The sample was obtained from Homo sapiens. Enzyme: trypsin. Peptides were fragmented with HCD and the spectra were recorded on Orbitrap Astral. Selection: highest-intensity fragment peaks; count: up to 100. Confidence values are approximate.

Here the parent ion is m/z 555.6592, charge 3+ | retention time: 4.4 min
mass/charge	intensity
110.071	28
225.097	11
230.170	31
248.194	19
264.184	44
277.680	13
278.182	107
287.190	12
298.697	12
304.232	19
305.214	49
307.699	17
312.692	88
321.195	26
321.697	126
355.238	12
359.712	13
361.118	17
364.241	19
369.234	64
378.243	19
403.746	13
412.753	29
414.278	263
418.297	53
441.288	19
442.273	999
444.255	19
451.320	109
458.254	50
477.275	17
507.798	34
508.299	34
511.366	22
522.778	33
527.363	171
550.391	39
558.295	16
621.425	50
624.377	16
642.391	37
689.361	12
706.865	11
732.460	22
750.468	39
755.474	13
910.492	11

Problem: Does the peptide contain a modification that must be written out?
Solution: Yes, the following: a TMTpro tag on the N-terminus, carbamidomethylation on C5 and a TMTpro tag on K9.

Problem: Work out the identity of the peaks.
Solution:
451.320	y1+
550.391	y2+
621.425	y3+
750.468	y4+
910.492	y5+
418.297	b1+
278.182	b2++
642.391	b3+
321.697	b3++
755.474	b4+
378.243	b4++
458.254	b5++
522.778	b6++
558.295	b7++
732.460	y4-H2O+
624.377	b3-H2O+
312.692	b3-H2O++
369.234	b4-H2O++
527.363	a2+
361.118	internal-C(+57.02)EA
110.071	H immonium
305.214	intact tag

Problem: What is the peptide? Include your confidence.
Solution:
1) (+304.21)-LHSLC(+57.02)EAVK(+304.21) [99%]